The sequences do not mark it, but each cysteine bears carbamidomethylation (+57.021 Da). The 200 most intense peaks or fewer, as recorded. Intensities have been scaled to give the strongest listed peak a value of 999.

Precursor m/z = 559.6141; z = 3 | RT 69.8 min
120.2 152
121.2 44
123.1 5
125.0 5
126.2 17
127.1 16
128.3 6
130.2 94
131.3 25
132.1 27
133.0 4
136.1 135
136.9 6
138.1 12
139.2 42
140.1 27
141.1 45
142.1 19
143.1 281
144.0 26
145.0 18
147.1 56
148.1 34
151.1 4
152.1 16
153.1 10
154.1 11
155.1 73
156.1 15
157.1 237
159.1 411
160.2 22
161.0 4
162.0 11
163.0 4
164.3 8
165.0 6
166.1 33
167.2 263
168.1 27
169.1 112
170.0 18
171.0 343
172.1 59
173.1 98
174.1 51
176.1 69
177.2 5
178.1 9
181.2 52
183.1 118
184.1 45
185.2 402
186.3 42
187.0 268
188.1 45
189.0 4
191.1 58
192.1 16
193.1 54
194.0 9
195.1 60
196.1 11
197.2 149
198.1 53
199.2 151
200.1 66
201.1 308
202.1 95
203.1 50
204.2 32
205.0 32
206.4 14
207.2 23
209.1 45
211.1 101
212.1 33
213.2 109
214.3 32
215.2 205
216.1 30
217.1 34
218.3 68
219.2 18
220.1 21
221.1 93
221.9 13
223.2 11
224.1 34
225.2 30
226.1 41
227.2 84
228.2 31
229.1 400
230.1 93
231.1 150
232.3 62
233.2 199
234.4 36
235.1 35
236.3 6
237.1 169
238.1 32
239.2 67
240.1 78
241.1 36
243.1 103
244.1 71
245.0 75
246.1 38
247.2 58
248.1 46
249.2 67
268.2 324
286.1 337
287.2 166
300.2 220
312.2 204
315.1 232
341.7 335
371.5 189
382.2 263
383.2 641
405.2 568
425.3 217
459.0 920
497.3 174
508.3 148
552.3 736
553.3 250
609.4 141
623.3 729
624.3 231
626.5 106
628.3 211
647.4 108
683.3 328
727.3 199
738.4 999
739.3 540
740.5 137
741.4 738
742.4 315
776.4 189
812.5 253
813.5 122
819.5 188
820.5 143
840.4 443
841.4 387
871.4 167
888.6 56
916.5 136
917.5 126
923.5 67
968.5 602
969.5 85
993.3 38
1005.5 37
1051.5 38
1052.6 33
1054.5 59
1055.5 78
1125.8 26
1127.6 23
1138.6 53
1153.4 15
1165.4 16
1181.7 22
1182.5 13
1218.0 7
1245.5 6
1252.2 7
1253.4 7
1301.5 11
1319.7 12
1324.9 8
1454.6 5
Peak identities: 405.2 is y3 +TER, 552.3 is y4 +F, 623.3 is y5 +A, 312.2 is y5²⁺, 738.4 is y6 +D, 1051.5 is y9 +DVV, 497.3 is b4, 249.2 is b4²⁺, 626.5 is b5 +E, 741.4 is b6 +D, 371.5 is b6²⁺, 840.4 is b7 +V, 1054.5 is b9 +VD, 157.1 is y1-H2O, 286.1 is y2-H2O, 819.5 is y7-H2O, 243.1 is b2-H2O, 233.2 is a2, 120.2 is imm. F, 553.3 is y4+i, 624.3 is y5+i, 739.3 is y6+i, 742.4 is b6+i
Hits: {"IFVHEDVVDAFTER": "secure, 99%"}
Modifications: none | Molecular formula: C76H113N19O24 | Precursor mass error: -0.1 ppm | Matched intensity: 34% | Backbone bonds with an ion: 8 of 13 | Source protein: Aldehyde Dehydrogenase (MSMEI_2110, I7FAK0) | Protein positions: 296-309 | Precursor neutral mass: 1675.820 Da

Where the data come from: The sample is from Mycolicibacterium smegmatis. Proteolysis was carried out with trypsin. What were the spectra measured on? Orbitrap Fusion. Fragment m/z values are accurate only to about 0.5.